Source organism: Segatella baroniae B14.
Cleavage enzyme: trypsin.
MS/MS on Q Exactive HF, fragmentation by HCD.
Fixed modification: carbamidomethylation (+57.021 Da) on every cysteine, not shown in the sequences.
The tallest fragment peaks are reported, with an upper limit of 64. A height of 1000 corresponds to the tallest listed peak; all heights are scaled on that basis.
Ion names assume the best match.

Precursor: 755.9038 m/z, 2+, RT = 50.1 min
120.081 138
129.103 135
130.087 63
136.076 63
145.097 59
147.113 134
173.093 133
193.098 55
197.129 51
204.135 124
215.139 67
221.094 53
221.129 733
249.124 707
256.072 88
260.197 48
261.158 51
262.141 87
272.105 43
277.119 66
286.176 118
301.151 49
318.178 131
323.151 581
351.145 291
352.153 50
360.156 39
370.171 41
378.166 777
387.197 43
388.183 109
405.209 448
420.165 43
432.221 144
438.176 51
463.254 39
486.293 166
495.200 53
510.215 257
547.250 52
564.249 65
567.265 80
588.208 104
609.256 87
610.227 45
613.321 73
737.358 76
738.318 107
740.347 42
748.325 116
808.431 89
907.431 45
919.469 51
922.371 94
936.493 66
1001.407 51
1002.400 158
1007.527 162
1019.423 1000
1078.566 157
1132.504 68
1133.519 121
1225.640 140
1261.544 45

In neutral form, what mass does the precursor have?
1509.793 Da, from (m/z − 1.00728) × 2.

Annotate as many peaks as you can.
y_1	147.11
y_2	260.20
y_4	486.29
y_7	808.43
y_8	936.49
y_9	1007.53
y_10	1078.57
y_11	1225.64
y_11++	613.32
b_2	173.09
b_3	286.18
y_1-H2O	129.10
y_1-NH3	130.09
y_8-NH3	919.47
a_2	145.10
immonium F	120.08

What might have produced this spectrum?
TAIFAAQANHPELK
Confidence in the match: confident

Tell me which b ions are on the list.
b2 and b3.

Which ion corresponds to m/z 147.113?
At m/z 147.113 the ion is y_1, which denotes the last residue (K), charge 1+.

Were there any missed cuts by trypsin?
None present.